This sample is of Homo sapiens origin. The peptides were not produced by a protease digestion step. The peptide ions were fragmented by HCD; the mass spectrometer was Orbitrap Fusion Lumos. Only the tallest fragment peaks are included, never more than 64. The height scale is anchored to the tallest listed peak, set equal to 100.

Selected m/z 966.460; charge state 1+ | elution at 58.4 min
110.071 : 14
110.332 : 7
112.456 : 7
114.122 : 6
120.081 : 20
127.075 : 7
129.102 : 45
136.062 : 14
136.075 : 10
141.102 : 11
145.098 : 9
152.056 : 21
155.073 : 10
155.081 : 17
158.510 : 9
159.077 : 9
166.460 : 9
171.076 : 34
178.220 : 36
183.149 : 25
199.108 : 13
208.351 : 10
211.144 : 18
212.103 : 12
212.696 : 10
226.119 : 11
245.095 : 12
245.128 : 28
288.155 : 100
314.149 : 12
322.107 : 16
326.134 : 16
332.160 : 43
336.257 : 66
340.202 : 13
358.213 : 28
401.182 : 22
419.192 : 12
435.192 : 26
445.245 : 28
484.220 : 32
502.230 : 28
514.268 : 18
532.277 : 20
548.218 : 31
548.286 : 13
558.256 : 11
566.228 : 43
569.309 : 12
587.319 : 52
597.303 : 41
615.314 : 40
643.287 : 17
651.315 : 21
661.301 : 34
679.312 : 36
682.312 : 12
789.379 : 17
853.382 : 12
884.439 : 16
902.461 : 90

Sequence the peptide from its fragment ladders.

From precursor m/z 966.460 and charge 1+, the neutral mass comes to 965.453 Da.

The y-ion series, read from the C-terminus, with a start of 19.018 (water plus a proton):
y ion 288.155: +269.137 = an unassigned stretch
y ion 435.192: +147.037 = M(+15.99)
y ion 853.382: +418.190 = an unassigned stretch
From the final y ion to the full peptide (MH+): 113.08 = L/I

b ladder, read from the N-terminal end, beginning with a proton (1.007):
b2 211.144: +210.137 = a mass that would fit L/I + P
b3 358.213: +147.069 = F
b4 445.245: +87.032 = S
b5 532.277: +87.032 = S
b6 679.312: +147.035 = M(+15.99)
Step from the final b ion to the whole peptide (MH+ - H2O): 269.14 = an unassigned stretch

Between the cleavages of b 211.144 and y 853.382, by the precursor mass: 97.06 = P

Reading, N- to C-terminus: LPFSSM(+15.99)[269.137] (unresolved stretches are given as masses). L stands for leucine or isoleucine, which have the same mass.

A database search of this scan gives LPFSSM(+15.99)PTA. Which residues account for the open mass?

Gap 269.137 -> PTA (269.138)
Peptide mass: 965.453 Da (calculated).

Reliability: 99%
Ion assignments: Imm-F = 120.08, a2 = 183.15, b2 = 211.14, y3 = 288.16, int PFS-H2O = 314.15, int SSM(+15.99) = 322.11, int PFS = 332.16, b3 = 358.21, int PFSS = 419.19, y4 = 435.19, b4 = 445.25, b5-H2O = 514.27, b5 = 532.28, int PFSSM(+15.99) = 566.23, b6-CH4SO = 615.31, a6 = 651.32, b6-H2O = 661.30, b6 = 679.31, y8-CH4SO = 789.38, y8 = 853.38, p-CH4SO = 902.46